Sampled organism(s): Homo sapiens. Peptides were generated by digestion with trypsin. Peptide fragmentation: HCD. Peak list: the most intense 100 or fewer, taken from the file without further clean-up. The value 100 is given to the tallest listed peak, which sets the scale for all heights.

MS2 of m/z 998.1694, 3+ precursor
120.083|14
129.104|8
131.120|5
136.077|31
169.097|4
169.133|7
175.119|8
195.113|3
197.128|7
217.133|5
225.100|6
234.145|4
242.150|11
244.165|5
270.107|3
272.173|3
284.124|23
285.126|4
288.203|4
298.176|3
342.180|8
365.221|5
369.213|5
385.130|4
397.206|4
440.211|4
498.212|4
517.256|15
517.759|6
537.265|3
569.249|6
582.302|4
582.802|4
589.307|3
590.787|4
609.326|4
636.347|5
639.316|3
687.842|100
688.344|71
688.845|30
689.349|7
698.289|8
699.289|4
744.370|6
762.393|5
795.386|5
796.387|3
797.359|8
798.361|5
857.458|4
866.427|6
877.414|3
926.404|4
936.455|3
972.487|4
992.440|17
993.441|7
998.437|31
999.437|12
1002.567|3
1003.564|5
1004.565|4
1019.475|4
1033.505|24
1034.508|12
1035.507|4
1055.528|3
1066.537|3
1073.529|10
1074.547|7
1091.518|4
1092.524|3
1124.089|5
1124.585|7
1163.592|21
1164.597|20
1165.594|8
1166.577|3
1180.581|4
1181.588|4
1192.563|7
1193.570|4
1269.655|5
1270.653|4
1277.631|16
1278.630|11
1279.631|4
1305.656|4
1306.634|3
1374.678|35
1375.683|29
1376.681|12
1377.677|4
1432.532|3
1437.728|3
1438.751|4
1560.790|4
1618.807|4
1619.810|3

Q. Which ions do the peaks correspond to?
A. y1 at 175.119; y2 at 288.203; y5 at 636.347; y7²⁺ at 440.211; y8 at 936.455; y9 at 1033.505; y9²⁺ at 517.256; y10 at 1180.581; y10²⁺ at 590.787; y11 at 1277.631; y11²⁺ at 639.316; y12 at 1374.678; y12²⁺ at 687.842; b6 at 744.370; b7 at 857.458; b8 at 972.487; b9 at 1073.529; b9²⁺ at 537.265; b11 at 1269.655; b14 at 1618.807; b9-H2O at 1055.528; b13-H2O at 1437.728; b13-NH3 at 1438.751; internal PV-CO at 169.133; internal PP at 195.113; internal PV at 197.128; internal TPV at 298.176; internal PPF at 342.180; immonium F at 120.083; immonium Y at 136.077; y9²⁺+i at 517.759; y12²⁺+i at 688.344; y12²⁺+2i at 688.845; y12²⁺+3i at 689.349; y9+i at 1034.508; y9+2i at 1035.507; y10+i at 1181.588; b11+i at 1270.653; y11+i at 1278.630; y11+2i at 1279.631; y12+i at 1375.683; y12+2i at 1376.681; y12+3i at 1377.677; b14+i at 1619.810

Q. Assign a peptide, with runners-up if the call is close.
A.
* KFFTGYLDTPVVSYPPFPGNEANYLR (very strong, 99%)